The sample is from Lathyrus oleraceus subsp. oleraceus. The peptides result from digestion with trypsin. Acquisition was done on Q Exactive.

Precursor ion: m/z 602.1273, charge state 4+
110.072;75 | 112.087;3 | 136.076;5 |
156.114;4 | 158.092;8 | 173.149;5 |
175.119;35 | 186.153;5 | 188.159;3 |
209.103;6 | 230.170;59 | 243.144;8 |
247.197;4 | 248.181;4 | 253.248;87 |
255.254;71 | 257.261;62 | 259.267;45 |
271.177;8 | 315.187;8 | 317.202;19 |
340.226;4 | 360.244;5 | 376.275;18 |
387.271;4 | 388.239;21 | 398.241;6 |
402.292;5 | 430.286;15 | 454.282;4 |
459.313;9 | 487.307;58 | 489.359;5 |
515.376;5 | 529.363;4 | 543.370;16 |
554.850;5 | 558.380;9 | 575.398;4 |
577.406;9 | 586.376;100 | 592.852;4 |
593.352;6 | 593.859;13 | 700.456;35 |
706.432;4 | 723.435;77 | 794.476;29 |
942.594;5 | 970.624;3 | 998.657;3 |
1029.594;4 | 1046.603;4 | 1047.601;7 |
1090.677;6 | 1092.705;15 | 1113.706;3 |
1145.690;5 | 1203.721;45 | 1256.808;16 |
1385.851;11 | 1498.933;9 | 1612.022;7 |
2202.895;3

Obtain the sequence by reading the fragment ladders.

The uncharged mass of the precursor at m/z 602.1273 (4+) is 2404.480 Da.

y series (read from the C-terminus; start 19.018, water plus a proton):
y1 376.275: +357.257 = K(+229.16)
y2 489.359: +113.084 = L/I
y4 700.456: +211.097 = a gap (could be N + P, in either order)
y(n) 1256.808: +556.352 = residues left unassigned
y(n) 1385.851: +129.043 = E
y(n) 1498.933: +113.082 = L/I
y(n) 1612.022: +113.089 = L/I
Mass difference, last y ion to MH+: 793.47 = residues left unassigned

Starting from a proton (1.007), the b series reads from the N-terminus:
b1 317.202: +316.195 = S with the terminal +229.16
b2 388.239: +71.037 = A
b3 487.307: +99.068 = V
b4 586.376: +99.069 = V
b5 723.435: +137.059 = H
b6 794.476: +71.041 = A

That gives [+229.1629]-SAVVHALLE{556.352}{211.097}LK[+229.1629]; these steps do not settle the rest. Read L as L or I.

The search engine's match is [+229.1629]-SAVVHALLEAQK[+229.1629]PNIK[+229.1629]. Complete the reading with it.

AQK[+229.1629] weighs 556.354, for the gap of 556.352.
PN weighs 211.096, for the gap of 211.097.
The whole peptide comes to 2404.477 Da, against 2404.480 measured.

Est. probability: 0.99
Matched peaks: 376.275 y1, 489.359 y2, 700.456 y4, 529.363 y5^2+, 1256.808 y7, 1385.851 y8, 1498.933 y9, 1612.022 y10, 317.202 b1, 388.239 b2, 487.307 b3, 586.376 b4, 723.435 b5, 794.476 b6, 454.282 b7^2+, 360.244 a2, 459.313 a3, 558.380 a4, 209.103 int(HA), 110.072 immonium H, 230.170 cleaved tag